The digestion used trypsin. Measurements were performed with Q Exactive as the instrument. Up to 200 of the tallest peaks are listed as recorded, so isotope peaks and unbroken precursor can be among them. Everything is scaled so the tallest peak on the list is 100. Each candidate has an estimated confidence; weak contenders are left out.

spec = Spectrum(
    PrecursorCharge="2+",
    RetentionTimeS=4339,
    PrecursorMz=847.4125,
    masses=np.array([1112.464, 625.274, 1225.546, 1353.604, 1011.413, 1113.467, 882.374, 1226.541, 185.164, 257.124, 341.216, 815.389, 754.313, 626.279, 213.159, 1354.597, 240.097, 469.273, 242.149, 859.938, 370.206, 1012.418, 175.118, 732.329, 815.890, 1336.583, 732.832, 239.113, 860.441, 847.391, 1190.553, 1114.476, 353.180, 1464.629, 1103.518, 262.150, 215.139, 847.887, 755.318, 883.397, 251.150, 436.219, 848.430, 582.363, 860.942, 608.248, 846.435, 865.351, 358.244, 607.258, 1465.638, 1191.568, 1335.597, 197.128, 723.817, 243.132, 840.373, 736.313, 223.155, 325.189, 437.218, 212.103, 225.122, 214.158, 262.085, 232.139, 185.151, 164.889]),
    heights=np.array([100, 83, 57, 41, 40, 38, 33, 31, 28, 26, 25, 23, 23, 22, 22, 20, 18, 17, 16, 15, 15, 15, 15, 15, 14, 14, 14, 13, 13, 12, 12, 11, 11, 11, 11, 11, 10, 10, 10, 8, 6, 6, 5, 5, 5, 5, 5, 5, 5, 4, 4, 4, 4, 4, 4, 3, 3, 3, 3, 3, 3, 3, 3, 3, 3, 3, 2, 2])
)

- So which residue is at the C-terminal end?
  Arginine, R.

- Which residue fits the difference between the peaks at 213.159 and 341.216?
  Gap 128.057: glutamine (Q), residue mass 128.059.

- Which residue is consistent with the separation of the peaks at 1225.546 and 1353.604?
  The gap is 128.058, which matches glutamine (Q), residue mass 128.059.

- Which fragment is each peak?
  175.118,y1+ +R
262.150,y2+ +S
625.274,y5+ +PCY
754.313,y6+ +E
882.374,y7+ +Q
1011.413,y8+ +E
1112.464,y9+ +T
1225.546,y10+ +L
1353.604,y11+ +Q
213.159,b2+ +VL
341.216,b3+ +Q
469.273,b4+ +Q
582.363,b5+ +L
607.258,y5-H2O+
608.248,y5-NH3+
865.351,y7-NH3+
1335.597,y11-H2O+
1336.583,y11-NH3+
1464.629,y12-NH3+
732.329,y12-H2O++
185.164,a2+
197.128,int. LT-H2O
215.139,int. LT
242.149,int. LQ
257.124,int. QQ
370.206,int. LQQ
626.279,y5+ isotope
732.832,y12-H2O++ isotope
755.318,y6+ isotope
1012.418,y8+ isotope
1113.467,y9+ isotope
1114.476,y9+ 2nd isotope
1226.541,y10+ isotope
1354.597,y11+ isotope
1465.638,y12-NH3+ isotope

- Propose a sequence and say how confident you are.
  VLQQLTEQEPCYSR, 99%